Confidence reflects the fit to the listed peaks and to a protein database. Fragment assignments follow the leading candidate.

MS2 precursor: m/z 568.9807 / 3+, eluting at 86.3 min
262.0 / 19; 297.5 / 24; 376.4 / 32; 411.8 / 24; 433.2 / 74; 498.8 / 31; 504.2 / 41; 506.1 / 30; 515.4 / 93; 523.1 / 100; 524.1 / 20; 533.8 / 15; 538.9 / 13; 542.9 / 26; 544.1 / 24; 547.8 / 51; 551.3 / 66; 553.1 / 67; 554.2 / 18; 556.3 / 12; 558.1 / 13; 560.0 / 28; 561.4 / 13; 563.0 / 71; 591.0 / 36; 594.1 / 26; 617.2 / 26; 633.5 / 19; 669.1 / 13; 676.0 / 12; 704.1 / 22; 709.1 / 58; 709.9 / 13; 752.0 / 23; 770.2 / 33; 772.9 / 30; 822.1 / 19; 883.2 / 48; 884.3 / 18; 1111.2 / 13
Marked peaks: y(4)²⁺ (262.0); y(5)²⁺ (297.5); y(7)²⁺ (411.8); b(6)²⁺ (498.8); y(4) (523.1); y(4) iso1 (524.1); b(7)²⁺ (556.3); prec-H2O³⁺ (563.0); y(5) (594.1); b(3) (669.1); y(6) (709.1); y(6) iso1 (709.9); b(4) (770.2); y(7) (822.1); b(5) (883.2); b(5) iso1 (884.3)
Matches:
  (+229.16)-YYITIIDAPGH(+57.02)R (70%)
  something unlisted (30%)

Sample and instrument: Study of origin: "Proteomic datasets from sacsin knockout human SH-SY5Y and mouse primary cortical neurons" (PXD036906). The sample was taken from Mus musculus. Digestion protease: trypsin. Fragmentation type: CID. Fragment masses are of low resolution, good to about 0.5 m/z.